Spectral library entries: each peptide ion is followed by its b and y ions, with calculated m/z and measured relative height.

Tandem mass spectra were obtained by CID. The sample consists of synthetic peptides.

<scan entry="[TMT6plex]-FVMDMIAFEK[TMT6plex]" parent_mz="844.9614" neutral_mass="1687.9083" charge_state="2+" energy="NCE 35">
<msms>
  <pt MZ="376.276" ab="280" assignment="y1"/>
  <pt MZ="377.239" ab="230" assignment="b1"/>
  <pt MZ="476.307" ab="200" assignment="b2"/>
  <pt MZ="505.318" ab="120" assignment="y2"/>
  <pt MZ="607.348" ab="130" assignment="b3"/>
  <pt MZ="652.387" ab="270" assignment="y3"/>
  <pt MZ="656.846" ab="120" assignment="y9^2"/>
  <pt MZ="722.374" ab="1000" assignment="b4"/>
  <pt MZ="723.424" ab="710" assignment="y4"/>
  <pt MZ="853.415" ab="230" assignment="b5"/>
  <pt MZ="966.499" ab="380" assignment="b6"/>
  <pt MZ="967.548" ab="790" assignment="y6"/>
  <pt MZ="1037.536" ab="260" assignment="b7"/>
  <pt MZ="1082.575" ab="200" assignment="y7"/>
  <pt MZ="1184.604" ab="80" assignment="b8"/>
  <pt MZ="1213.616" ab="260" assignment="y8"/>
  <pt MZ="1312.684" ab="220" assignment="y9"/>
  <pt MZ="1313.647" ab="240" assignment="b9"/>
</msms>
</scan>

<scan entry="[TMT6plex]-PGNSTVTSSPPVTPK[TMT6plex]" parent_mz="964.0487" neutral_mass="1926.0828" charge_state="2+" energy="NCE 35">
<msms>
  <pt MZ="376.276" ab="170" assignment="y1"/>
  <pt MZ="384.244" ab="20" assignment="b2"/>
  <pt MZ="473.328" ab="1000" assignment="y2"/>
  <pt MZ="498.287" ab="50" assignment="b3"/>
  <pt MZ="574.376" ab="300" assignment="y3"/>
  <pt MZ="585.319" ab="60" assignment="b4"/>
  <pt MZ="673.445" ab="20" assignment="y4"/>
  <pt MZ="686.367" ab="120" assignment="b5"/>
  <pt MZ="770.497" ab="100" assignment="y5"/>
  <pt MZ="772.430" ab="10" assignment="y13^2"/>
  <pt MZ="785.435" ab="230" assignment="b6"/>
  <pt MZ="800.941" ab="70" assignment="y14^2"/>
  <pt MZ="867.550" ab="820" assignment="y6"/>
  <pt MZ="886.483" ab="220" assignment="b7"/>
  <pt MZ="954.582" ab="120" assignment="y7"/>
  <pt MZ="973.515" ab="120" assignment="b8"/>
  <pt MZ="1041.614" ab="90" assignment="y8"/>
  <pt MZ="1060.547" ab="690" assignment="b9"/>
  <pt MZ="1142.662" ab="180" assignment="y9"/>
  <pt MZ="1157.600" ab="20" assignment="b10"/>
  <pt MZ="1241.730" ab="50" assignment="y10"/>
  <pt MZ="1342.778" ab="40" assignment="y11"/>
  <pt MZ="1353.721" ab="330" assignment="b12"/>
  <pt MZ="1429.810" ab="40" assignment="y12"/>
  <pt MZ="1454.769" ab="580" assignment="b13"/>
  <pt MZ="1543.853" ab="20" assignment="y13"/>
</msms>
</scan>

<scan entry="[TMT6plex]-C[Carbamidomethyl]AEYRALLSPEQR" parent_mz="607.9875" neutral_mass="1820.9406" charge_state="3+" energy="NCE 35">
<msms>
  <pt MZ="175.119" ab="10" assignment="y1"/>
  <pt MZ="303.178" ab="320" assignment="y2"/>
  <pt MZ="390.201" ab="20" assignment="b1"/>
  <pt MZ="455.226" ab="90" assignment="b5^2"/>
  <pt MZ="461.238" ab="30" assignment="b2"/>
  <pt MZ="490.745" ab="20" assignment="b6^2"/>
  <pt MZ="529.273" ab="50" assignment="y4"/>
  <pt MZ="535.309" ab="20" assignment="y9^2"/>
  <pt MZ="547.287" ab="50" assignment="b7^2"/>
  <pt MZ="590.281" ab="570" assignment="b3"/>
  <pt MZ="616.841" ab="570" assignment="y10^2"/>
  <pt MZ="647.345" ab="140" assignment="b9^2"/>
  <pt MZ="681.362" ab="20" assignment="y11^2"/>
  <pt MZ="695.871" ab="20" assignment="b10^2"/>
  <pt MZ="716.881" ab="30" assignment="y12^2"/>
  <pt MZ="729.389" ab="70" assignment="y6"/>
  <pt MZ="753.344" ab="20" assignment="b4"/>
  <pt MZ="760.392" ab="1000" assignment="b11^2"/>
  <pt MZ="824.422" ab="180" assignment="b12^2"/>
  <pt MZ="842.473" ab="30" assignment="y7"/>
  <pt MZ="913.510" ab="70" assignment="y8"/>
</msms>
</scan>

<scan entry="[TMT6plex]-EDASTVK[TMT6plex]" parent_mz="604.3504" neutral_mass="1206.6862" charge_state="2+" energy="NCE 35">
<msms>
  <pt MZ="332.216" ab="10" assignment="y4^2"/>
  <pt MZ="359.213" ab="180" assignment="b1"/>
  <pt MZ="376.276" ab="440" assignment="y1"/>
  <pt MZ="474.240" ab="1000" assignment="b2"/>
  <pt MZ="475.344" ab="310" assignment="y2"/>
  <pt MZ="545.277" ab="160" assignment="b3"/>
  <pt MZ="576.392" ab="160" assignment="y3"/>
  <pt MZ="632.309" ab="100" assignment="b4"/>
  <pt MZ="663.424" ab="220" assignment="y4"/>
  <pt MZ="733.357" ab="180" assignment="b5"/>
  <pt MZ="734.461" ab="910" assignment="y5"/>
  <pt MZ="832.425" ab="200" assignment="b6"/>
  <pt MZ="849.488" ab="280" assignment="y6"/>
</msms>
</scan>

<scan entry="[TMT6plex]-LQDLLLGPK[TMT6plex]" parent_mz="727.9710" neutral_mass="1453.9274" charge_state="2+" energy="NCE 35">
<msms>
  <pt MZ="343.254" ab="70" assignment="b1"/>
  <pt MZ="376.276" ab="150" assignment="y1"/>
  <pt MZ="471.313" ab="60" assignment="b2"/>
  <pt MZ="473.328" ab="180" assignment="y2"/>
  <pt MZ="530.350" ab="560" assignment="y3"/>
  <pt MZ="586.340" ab="540" assignment="b3"/>
  <pt MZ="643.434" ab="290" assignment="y4"/>
  <pt MZ="699.424" ab="1000" assignment="b4"/>
  <pt MZ="756.518" ab="100" assignment="y5"/>
  <pt MZ="812.508" ab="330" assignment="b5"/>
  <pt MZ="869.602" ab="390" assignment="y6"/>
  <pt MZ="925.592" ab="420" assignment="b6"/>
  <pt MZ="982.613" ab="140" assignment="b7"/>
  <pt MZ="984.629" ab="80" assignment="y7"/>
  <pt MZ="1079.666" ab="30" assignment="b8"/>
  <pt MZ="1112.688" ab="80" assignment="y8"/>
</msms>
</scan>

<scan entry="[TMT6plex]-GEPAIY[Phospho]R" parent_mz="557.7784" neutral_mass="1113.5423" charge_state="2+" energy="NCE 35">
<msms>
  <pt MZ="175.119" ab="80" assignment="y1"/>
  <pt MZ="287.192" ab="90" assignment="b1"/>
  <pt MZ="414.686" ab="10" assignment="y6^2"/>
  <pt MZ="416.234" ab="870" assignment="b2"/>
  <pt MZ="418.149" ab="80" assignment="y2"/>
  <pt MZ="513.287" ab="40" assignment="b3"/>
  <pt MZ="531.233" ab="60" assignment="y3"/>
  <pt MZ="584.324" ab="210" assignment="b4"/>
  <pt MZ="602.270" ab="30" assignment="y4"/>
  <pt MZ="697.408" ab="460" assignment="b5"/>
  <pt MZ="699.323" ab="1000" assignment="y5"/>
  <pt MZ="940.438" ab="220" assignment="b6"/>
</msms>
</scan>

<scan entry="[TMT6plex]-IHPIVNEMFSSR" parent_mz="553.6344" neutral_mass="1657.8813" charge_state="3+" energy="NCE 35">
<msms>
  <pt MZ="240.660" ab="15" assignment="b2^2"/>
  <pt MZ="248.629" ab="108" assignment="y4^2"/>
  <pt MZ="262.151" ab="31" assignment="y2"/>
  <pt MZ="289.187" ab="108" assignment="b3^2"/>
  <pt MZ="343.254" ab="108" assignment="b1"/>
  <pt MZ="345.729" ab="461" assignment="b4^2"/>
  <pt MZ="349.183" ab="77" assignment="y3"/>
  <pt MZ="395.263" ab="400" assignment="b5^2"/>
  <pt MZ="452.284" ab="369" assignment="b6^2"/>
  <pt MZ="480.313" ab="1000" assignment="b2"/>
  <pt MZ="485.227" ab="46" assignment="y8^2"/>
  <pt MZ="496.251" ab="246" assignment="y4"/>
  <pt MZ="516.806" ab="369" assignment="b7^2"/>
  <pt MZ="582.326" ab="185" assignment="b8^2"/>
  <pt MZ="590.295" ab="631" assignment="y10^2"/>
  <pt MZ="627.292" ab="292" assignment="y5"/>
  <pt MZ="655.860" ab="62" assignment="b9^2"/>
  <pt MZ="658.824" ab="46" assignment="y11^2"/>
  <pt MZ="690.450" ab="138" assignment="b4"/>
  <pt MZ="699.376" ab="31" assignment="b10^2"/>
  <pt MZ="742.892" ab="15" assignment="b11^2"/>
  <pt MZ="756.334" ab="169" assignment="y6"/>
  <pt MZ="789.518" ab="62" assignment="b5"/>
  <pt MZ="870.377" ab="400" assignment="y7"/>
  <pt MZ="969.446" ab="508" assignment="y8"/>
</msms>
</scan>

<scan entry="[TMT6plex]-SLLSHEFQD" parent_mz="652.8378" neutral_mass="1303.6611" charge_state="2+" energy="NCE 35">
<msms>
  <pt MZ="262.103" ab="40" assignment="y2"/>
  <pt MZ="384.234" ab="80" assignment="b5^2"/>
  <pt MZ="409.172" ab="60" assignment="y3"/>
  <pt MZ="430.286" ab="40" assignment="b2"/>
  <pt MZ="448.756" ab="400" assignment="b6^2"/>
  <pt MZ="522.290" ab="520" assignment="b7^2"/>
  <pt MZ="538.214" ab="20" assignment="y4"/>
  <pt MZ="543.370" ab="120" assignment="b3"/>
  <pt MZ="586.319" ab="1000" assignment="b8^2"/>
  <pt MZ="630.402" ab="210" assignment="b4"/>
  <pt MZ="675.273" ab="40" assignment="y5"/>
  <pt MZ="762.305" ab="50" assignment="y6"/>
  <pt MZ="767.461" ab="180" assignment="b5"/>
  <pt MZ="875.389" ab="10" assignment="y7"/>
  <pt MZ="896.504" ab="290" assignment="b6"/>
  <pt MZ="1043.572" ab="140" assignment="b7"/>
</msms>
</scan>

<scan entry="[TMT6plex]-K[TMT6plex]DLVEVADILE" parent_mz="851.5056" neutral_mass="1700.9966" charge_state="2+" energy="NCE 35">
<msms>
  <pt MZ="522.329" ab="220" assignment="b5^2"/>
  <pt MZ="571.863" ab="210" assignment="b6^2"/>
  <pt MZ="587.428" ab="20" assignment="b1"/>
  <pt MZ="607.381" ab="190" assignment="b7^2"/>
  <pt MZ="664.895" ab="810" assignment="b8^2"/>
  <pt MZ="702.455" ab="110" assignment="b2"/>
  <pt MZ="721.437" ab="1000" assignment="b9^2"/>
  <pt MZ="777.979" ab="560" assignment="b10^2"/>
  <pt MZ="815.539" ab="20" assignment="b3"/>
  <pt MZ="914.608" ab="60" assignment="b4"/>
  <pt MZ="1043.650" ab="60" assignment="b5"/>
  <pt MZ="1142.719" ab="60" assignment="b6"/>
  <pt MZ="1213.756" ab="40" assignment="b7"/>
  <pt MZ="1328.783" ab="60" assignment="b8"/>
  <pt MZ="1441.867" ab="30" assignment="b9"/>
</msms>
</scan>

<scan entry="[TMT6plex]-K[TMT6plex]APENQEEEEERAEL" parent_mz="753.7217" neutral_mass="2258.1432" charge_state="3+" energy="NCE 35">
<msms>
  <pt MZ="294.218" ab="89" assignment="b1^2"/>
  <pt MZ="329.736" ab="111" assignment="b2^2"/>
  <pt MZ="442.784" ab="511" assignment="b4^2"/>
  <pt MZ="488.283" ab="200" assignment="y4"/>
  <pt MZ="502.730" ab="44" assignment="y8^2"/>
  <pt MZ="563.835" ab="400" assignment="b6^2"/>
  <pt MZ="567.251" ab="44" assignment="y9^2"/>
  <pt MZ="587.428" ab="200" assignment="b1"/>
  <pt MZ="617.325" ab="622" assignment="y5"/>
  <pt MZ="628.356" ab="489" assignment="b7^2"/>
  <pt MZ="631.281" ab="156" assignment="y10^2"/>
  <pt MZ="658.465" ab="289" assignment="b2"/>
  <pt MZ="688.302" ab="178" assignment="y11^2"/>
  <pt MZ="692.877" ab="733" assignment="b8^2"/>
  <pt MZ="746.368" ab="467" assignment="y6"/>
  <pt MZ="757.399" ab="133" assignment="b9^2"/>
  <pt MZ="801.350" ab="111" assignment="y13^2"/>
  <pt MZ="821.920" ab="1000" assignment="b10^2"/>
  <pt MZ="836.868" ab="22" assignment="y14^2"/>
  <pt MZ="875.411" ab="244" assignment="y7"/>
  <pt MZ="884.561" ab="133" assignment="b4"/>
  <pt MZ="886.441" ab="400" assignment="b11^2"/>
  <pt MZ="964.492" ab="67" assignment="b12^2"/>
  <pt MZ="998.604" ab="89" assignment="b5"/>
  <pt MZ="1000.010" ab="67" assignment="b13^2"/>
  <pt MZ="1004.453" ab="222" assignment="y8"/>
  <pt MZ="1064.532" ab="67" assignment="b14^2"/>
  <pt MZ="1133.496" ab="111" assignment="y9"/>
  <pt MZ="1261.554" ab="67" assignment="y10"/>
  <pt MZ="1375.597" ab="111" assignment="y11"/>
  <pt MZ="1601.693" ab="67" assignment="y13"/>
</msms>
</scan>

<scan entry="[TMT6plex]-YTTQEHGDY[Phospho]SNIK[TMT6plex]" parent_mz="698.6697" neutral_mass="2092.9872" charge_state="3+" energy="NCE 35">
<msms>
  <pt MZ="345.721" ab="10" assignment="y4^2"/>
  <pt MZ="376.276" ab="680" assignment="y1"/>
  <pt MZ="393.234" ab="90" assignment="b1"/>
  <pt MZ="467.236" ab="10" assignment="y5^2"/>
  <pt MZ="489.360" ab="340" assignment="y2"/>
  <pt MZ="494.281" ab="100" assignment="b2"/>
  <pt MZ="495.248" ab="620" assignment="b6^2"/>
  <pt MZ="523.759" ab="350" assignment="b7^2"/>
  <pt MZ="524.749" ab="40" assignment="y6^2"/>
  <pt MZ="553.260" ab="100" assignment="y7^2"/>
  <pt MZ="581.272" ab="620" assignment="b8^2"/>
  <pt MZ="595.329" ab="130" assignment="b3"/>
  <pt MZ="603.403" ab="320" assignment="y3"/>
  <pt MZ="621.789" ab="500" assignment="y8^2"/>
  <pt MZ="686.311" ab="220" assignment="y9^2"/>
  <pt MZ="690.435" ab="320" assignment="y4"/>
  <pt MZ="702.787" ab="110" assignment="b9^2"/>
  <pt MZ="723.387" ab="340" assignment="b4"/>
  <pt MZ="746.303" ab="140" assignment="b10^2"/>
  <pt MZ="750.340" ab="10" assignment="y10^2"/>
  <pt MZ="800.864" ab="50" assignment="y11^2"/>
  <pt MZ="803.325" ab="590" assignment="b11^2"/>
  <pt MZ="851.388" ab="190" assignment="y12^2"/>
  <pt MZ="852.430" ab="1000" assignment="b5"/>
  <pt MZ="859.867" ab="370" assignment="b12^2"/>
  <pt MZ="933.464" ab="380" assignment="y5"/>
  <pt MZ="989.489" ab="280" assignment="b6"/>
  <pt MZ="1046.510" ab="10" assignment="b7"/>
  <pt MZ="1048.491" ab="210" assignment="y6"/>
  <pt MZ="1105.513" ab="600" assignment="y7"/>
  <pt MZ="1161.537" ab="20" assignment="b8"/>
  <pt MZ="1242.572" ab="20" assignment="y8"/>
</msms>
</scan>